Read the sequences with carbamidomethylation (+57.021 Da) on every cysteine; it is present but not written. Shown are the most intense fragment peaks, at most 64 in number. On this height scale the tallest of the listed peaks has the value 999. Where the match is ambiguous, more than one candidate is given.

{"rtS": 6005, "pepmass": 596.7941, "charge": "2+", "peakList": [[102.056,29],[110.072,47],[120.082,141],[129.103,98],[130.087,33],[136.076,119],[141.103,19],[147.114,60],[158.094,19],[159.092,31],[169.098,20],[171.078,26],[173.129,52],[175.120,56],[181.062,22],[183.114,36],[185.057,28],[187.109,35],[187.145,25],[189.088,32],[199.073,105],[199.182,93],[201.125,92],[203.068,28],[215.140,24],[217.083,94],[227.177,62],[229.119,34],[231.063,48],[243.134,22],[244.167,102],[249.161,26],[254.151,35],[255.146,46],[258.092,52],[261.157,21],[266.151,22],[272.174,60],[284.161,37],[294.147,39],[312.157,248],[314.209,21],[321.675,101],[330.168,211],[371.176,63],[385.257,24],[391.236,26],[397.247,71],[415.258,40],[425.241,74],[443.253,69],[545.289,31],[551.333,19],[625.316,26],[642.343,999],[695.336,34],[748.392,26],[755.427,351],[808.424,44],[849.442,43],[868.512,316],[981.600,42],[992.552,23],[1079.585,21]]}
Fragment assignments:
ion	m/z
y1	147.114
y2	244.167
y3	391.236
y6	748.392
y7	849.442
b2	231.063
y1-18	129.103
y1-17	130.087
a2	203.068
E immonium	102.056
F immonium	120.082
Call: DDLTELDFPK (0.85); else none of these (0.15)
Elemental formula: C53H81N11O20; Calculated mass: 1191.5659 Da; Precursor error: +6.5 ppm; Explained intensity: 13%; Backbone bonds with an ion: 6 of 9; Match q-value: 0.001; From protein: Ecm33p (ECM33, A0A1D8PCY4)

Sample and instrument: Species of origin: Candida albicans. Recorded for this sample: material: isolated mitochondria; extract: FASP trypsin digest. Digested with trypsin. Note that the data were acquired on LTQ Orbitrap Elite with HCD fragmentation.